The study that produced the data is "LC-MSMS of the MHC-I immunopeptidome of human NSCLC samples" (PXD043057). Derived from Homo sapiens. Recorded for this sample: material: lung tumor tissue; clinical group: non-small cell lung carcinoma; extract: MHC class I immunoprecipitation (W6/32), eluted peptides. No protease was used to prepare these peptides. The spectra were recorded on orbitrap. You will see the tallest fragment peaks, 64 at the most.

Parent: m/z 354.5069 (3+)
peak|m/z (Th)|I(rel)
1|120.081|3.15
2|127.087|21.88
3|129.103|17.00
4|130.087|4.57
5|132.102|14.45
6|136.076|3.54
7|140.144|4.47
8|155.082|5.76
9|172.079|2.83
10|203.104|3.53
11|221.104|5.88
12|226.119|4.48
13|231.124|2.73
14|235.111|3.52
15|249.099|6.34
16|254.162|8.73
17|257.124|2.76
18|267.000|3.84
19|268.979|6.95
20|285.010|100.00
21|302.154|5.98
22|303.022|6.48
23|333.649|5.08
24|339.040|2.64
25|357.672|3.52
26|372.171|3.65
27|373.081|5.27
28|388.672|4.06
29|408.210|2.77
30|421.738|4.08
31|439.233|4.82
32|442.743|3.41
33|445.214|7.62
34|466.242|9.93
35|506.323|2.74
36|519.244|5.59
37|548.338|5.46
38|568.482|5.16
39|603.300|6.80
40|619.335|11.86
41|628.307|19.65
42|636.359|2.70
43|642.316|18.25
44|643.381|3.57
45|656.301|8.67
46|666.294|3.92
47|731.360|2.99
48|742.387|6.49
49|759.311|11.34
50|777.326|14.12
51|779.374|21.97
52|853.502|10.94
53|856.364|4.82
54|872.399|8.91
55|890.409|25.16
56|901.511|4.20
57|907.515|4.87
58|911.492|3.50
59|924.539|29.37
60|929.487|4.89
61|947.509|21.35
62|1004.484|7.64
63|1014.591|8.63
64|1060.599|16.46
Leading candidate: GPQHNRHCL (prob. 0.99)
Elemental formula: C43H68N18O12S
Calculated monoisotopic mass: 1060.4985 Da
Intensity explained: 21%
Backbone bonds with an ion: 7 of 8
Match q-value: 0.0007
Protein: OCIA domain-containing protein 2 (OCIAD2, Q56VL3)
Protein positions: 123-131
Species: Homo sapiens
Precursor neutral mass: 1060.499 Da
Order not shown by the fragments: N5-R6
Identified fragments: 127.087 a2, 132.102 y1, 155.082 b2, 235.111 y2, 372.171 y3, 408.210 internal-HNR, 642.316 y5, 779.374 y6, 890.409 y7-NH3, 1004.484 y8